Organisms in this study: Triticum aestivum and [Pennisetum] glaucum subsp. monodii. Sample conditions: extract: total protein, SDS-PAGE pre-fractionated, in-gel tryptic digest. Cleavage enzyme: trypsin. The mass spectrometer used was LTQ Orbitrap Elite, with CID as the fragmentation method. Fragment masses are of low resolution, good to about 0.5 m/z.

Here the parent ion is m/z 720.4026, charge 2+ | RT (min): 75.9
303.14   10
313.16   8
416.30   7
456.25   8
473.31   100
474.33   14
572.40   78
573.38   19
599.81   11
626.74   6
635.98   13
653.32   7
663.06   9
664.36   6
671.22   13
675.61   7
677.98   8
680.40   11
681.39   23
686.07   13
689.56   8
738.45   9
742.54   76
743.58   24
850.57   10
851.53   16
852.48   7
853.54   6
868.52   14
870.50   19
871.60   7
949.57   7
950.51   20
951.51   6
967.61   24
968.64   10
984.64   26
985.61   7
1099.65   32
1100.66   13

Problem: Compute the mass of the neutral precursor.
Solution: Neutral mass = 2 × (m/z − 1.00728) = 1438.791 Da.

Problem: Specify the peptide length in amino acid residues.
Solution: A total of 14 residues.

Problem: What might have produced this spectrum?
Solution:
* VAGLDNQGIVGLQR - almost certain

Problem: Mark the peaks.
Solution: 303.14 is y2 | 313.16 is a4 | 416.30 is y3 | 456.25 is b5 | 473.31 is y4 | 474.33 is y4 M+1 | 572.40 is y5 | 573.38 is y5 M+1 | 671.22 is y13^2 | 680.40 is b7-18 | 681.39 is b7-17 | 738.45 is b8-17 | 742.54 is y7 | 743.58 is y7 M+1 | 850.57 is b9-18 | 851.53 is b9-17 | 852.48 is b9-17 M+1 | 868.52 is b9 | 870.50 is y8 | 871.60 is y8 M+1 | 949.57 is b10-18 | 950.51 is b10-17 | 951.51 is b10-17 M+1 | 967.61 is b10 | 968.64 is b10 M+1 | 984.64 is y9 | 985.61 is y9 M+1 | 1099.65 is y10 | 1100.66 is y10 M+1